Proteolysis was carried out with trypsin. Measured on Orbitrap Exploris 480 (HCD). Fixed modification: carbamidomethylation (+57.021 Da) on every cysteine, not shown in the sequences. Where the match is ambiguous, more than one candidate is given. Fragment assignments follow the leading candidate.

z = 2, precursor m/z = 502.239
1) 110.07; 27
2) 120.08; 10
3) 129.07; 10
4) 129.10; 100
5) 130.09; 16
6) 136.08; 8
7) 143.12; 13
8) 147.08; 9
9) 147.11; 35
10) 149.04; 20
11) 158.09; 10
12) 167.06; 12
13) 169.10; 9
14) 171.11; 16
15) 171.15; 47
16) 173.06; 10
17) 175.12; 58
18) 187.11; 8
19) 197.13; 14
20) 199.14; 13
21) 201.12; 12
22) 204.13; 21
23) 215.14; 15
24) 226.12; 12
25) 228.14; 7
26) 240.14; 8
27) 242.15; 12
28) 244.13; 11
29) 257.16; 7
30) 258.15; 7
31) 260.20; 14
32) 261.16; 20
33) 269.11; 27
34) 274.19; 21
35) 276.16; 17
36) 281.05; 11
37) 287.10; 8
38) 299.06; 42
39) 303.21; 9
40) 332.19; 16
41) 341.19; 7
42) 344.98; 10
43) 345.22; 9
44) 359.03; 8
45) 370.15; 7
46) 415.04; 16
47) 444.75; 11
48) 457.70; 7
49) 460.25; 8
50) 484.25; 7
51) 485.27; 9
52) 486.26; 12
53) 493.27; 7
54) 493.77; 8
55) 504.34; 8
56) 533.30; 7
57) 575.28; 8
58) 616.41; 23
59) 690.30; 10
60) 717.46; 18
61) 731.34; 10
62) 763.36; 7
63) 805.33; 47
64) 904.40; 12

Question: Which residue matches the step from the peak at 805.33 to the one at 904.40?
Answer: The two peaks differ by 99.07; this matches valine (V), residue mass 99.07.

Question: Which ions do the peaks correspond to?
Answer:
- y1 +R, 175.12
- y2 +V, 274.19
- y3 +A, 345.22
- y4 +D, 460.25
- y5 +D, 575.28
- y6 +D, 690.30
- y7 +D, 805.33
- y8 +V, 904.40
- b2 +VV, 199.14
- y1-NH3, 158.09
- y2-NH3, 257.16
- a2, 171.15

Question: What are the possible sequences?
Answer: VVDDDDAVR
Match confidence: confident, 99%
Other contenders: none

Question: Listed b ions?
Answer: b2.

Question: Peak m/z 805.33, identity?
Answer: m/z 805.33, ion y7, the last 7 residues (DDDDAVR), charge 1+.